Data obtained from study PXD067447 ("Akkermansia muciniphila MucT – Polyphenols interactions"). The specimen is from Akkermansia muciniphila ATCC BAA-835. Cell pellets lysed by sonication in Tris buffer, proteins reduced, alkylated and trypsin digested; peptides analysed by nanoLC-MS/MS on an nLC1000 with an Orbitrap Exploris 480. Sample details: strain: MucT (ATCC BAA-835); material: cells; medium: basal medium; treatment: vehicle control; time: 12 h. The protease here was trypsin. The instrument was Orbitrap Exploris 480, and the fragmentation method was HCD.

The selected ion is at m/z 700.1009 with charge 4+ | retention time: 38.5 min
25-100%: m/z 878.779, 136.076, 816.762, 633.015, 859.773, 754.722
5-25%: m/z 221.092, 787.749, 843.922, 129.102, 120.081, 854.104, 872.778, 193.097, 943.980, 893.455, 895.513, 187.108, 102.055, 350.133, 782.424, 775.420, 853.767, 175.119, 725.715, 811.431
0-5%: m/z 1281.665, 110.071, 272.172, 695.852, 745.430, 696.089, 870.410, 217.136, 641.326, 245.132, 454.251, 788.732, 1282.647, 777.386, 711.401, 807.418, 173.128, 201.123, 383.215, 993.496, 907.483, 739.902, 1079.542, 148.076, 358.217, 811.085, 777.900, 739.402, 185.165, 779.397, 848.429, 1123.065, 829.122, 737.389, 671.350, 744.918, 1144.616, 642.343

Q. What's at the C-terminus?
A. Arginine, i.e. R.

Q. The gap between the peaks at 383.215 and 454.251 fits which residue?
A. The two peaks differ by 71.036; this matches alanine (A), residue mass 71.037.

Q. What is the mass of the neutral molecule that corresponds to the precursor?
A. Subtract 1.00728 from the m/z and multiply the result by 4: 2796.374 Da.

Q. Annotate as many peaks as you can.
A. [(102.055, "immonium E"), (110.071, "immonium H"), (120.081, "immonium F"), (136.076, "immonium Y"), (173.128, "internal SI-CO"), (175.119, "y1+"), (187.108, "internal SV"), (193.097, "a2+"), (201.123, "internal SI"), (221.092, "b2+"), (350.133, "b3+"), (383.215, "y3+"), (454.251, "y4+"), (633.015, "y16+++"), (671.350, "y17+++"), (695.852, "prec-NH3++++"), (711.401, "y7+"), (725.715, "y18+++"), (754.722, "y19+++"), (782.424, "y8+"), (787.749, "y20+++"), (816.762, "y21+++"), (859.773, "y22+++"), (878.779, "y23+++"), (895.513, "y9+"), (993.496, "y10-NH3+"), (1079.542, "y18-NH3++"), (1123.065, "y19-NH3++")]

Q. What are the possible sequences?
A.
- YGESVSYDWRLFRQDIAGSIAHAR	0.99

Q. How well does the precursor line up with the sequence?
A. Referenced to the computed m/z of 700.1006, the error is +0.5 ppm.

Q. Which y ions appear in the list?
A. y1, y3, y4, y7, y8, y9, y16, y17, y18, y19, y20, y21, y22 and y23.